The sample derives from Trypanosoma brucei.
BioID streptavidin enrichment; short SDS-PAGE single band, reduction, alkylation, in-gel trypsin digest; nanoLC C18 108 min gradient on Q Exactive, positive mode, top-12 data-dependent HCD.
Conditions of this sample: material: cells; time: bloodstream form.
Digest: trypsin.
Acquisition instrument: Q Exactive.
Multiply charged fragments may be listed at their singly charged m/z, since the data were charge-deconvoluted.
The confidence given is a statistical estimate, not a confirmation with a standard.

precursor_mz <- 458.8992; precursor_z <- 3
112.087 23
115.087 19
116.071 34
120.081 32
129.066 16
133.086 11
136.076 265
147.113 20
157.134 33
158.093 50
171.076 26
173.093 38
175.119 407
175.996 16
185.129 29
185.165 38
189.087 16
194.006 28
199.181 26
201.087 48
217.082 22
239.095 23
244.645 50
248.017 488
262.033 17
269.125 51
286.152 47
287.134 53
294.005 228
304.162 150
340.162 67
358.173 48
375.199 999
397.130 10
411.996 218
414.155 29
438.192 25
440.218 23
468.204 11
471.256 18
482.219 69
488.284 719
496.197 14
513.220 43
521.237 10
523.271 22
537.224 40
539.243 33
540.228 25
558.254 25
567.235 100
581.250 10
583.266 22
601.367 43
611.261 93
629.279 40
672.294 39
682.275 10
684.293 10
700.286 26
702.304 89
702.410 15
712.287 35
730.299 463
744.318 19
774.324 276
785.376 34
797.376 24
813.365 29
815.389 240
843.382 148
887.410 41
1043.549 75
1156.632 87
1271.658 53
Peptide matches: none found
Observed mass: 1373.676 Da